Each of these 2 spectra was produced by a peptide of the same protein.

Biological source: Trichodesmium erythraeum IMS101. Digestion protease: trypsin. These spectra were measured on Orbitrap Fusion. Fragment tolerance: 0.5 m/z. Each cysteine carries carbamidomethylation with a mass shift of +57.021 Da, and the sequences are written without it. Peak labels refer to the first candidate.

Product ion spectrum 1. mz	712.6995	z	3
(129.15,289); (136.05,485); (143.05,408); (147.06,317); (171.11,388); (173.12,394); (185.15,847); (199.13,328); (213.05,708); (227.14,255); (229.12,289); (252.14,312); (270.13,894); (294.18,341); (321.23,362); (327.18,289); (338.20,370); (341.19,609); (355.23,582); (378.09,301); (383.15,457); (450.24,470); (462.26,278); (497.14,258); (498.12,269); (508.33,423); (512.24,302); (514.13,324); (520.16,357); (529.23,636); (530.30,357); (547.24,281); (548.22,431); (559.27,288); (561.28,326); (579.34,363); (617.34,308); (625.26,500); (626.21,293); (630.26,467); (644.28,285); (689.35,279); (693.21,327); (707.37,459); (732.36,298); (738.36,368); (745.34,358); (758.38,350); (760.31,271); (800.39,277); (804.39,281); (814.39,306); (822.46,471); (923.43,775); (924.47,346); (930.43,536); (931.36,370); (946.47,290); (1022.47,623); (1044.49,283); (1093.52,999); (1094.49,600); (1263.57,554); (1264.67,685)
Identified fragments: y(1) +K at 147.06, y(2) +F at 294.18, y(4) +GV at 450.24, y(5) +E at 579.34, y(6) +K at 707.37, y(7) +D at 822.46, y(8) +T at 923.43, y(8)²⁺ at 462.26, y(9) +V at 1022.47, y(10) +A at 1093.52, y(12) +GI at 1263.57, b(2) +DP at 213.05, b(3) +G at 270.13, b(4) +L at 383.15, b(5) +D at 498.12, b(7) +DF at 760.31, b(9) +LG at 930.43, y(1)-H2O at 129.15, y(7)-H2O at 804.39, a(2) at 185.15, a(7) at 732.36, y(10)²⁺ or y(15)³⁺ at 547.24, y(6)-H2O or y(13)²⁺ at 689.35, y(8)+i at 924.47, b(9)+i at 931.36, y(10)+i at 1094.49
Putative peptide: DPGLDDFLGIAVTDKEGVFK 0.99

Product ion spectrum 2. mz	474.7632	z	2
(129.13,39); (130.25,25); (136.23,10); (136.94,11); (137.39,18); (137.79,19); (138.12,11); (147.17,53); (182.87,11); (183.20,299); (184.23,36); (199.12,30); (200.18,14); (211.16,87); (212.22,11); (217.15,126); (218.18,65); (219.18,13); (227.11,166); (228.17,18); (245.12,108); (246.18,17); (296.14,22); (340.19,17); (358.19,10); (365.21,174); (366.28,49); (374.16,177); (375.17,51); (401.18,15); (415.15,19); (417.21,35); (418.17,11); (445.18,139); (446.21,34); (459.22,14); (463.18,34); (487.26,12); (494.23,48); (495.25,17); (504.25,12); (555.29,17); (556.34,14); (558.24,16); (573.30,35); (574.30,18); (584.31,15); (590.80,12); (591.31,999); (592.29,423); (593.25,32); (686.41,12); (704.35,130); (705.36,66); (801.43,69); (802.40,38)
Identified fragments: y(1) +K at 147.17, y(2) +A at 218.18, y(3) +F at 365.21, y(4) +E at 494.23, y(5) +P at 591.31, y(5)²⁺ at 296.14, y(6) +I at 704.35, y(7) +P at 801.43, b(2) +FP at 245.12, b(7) at 802.40, y(1)-H2O at 129.13, y(5)-H2O at 573.30, b(2)-H2O at 227.11, a(2) at 217.15, y(3)+i at 366.28, y(4)+i at 495.25, y(5)+i at 592.29, y(6)+i at 705.36
Putative peptide: FPIPEFAK 0.99

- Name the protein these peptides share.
  Uncharacterized protein (Tery_4957, Q10V53).

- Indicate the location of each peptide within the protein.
  DPGLDDFLGIAVTDKEGVFK (41-60), FPIPEFAK (316-323).

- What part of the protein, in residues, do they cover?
  Of 452 residues, they cover 28 (6%).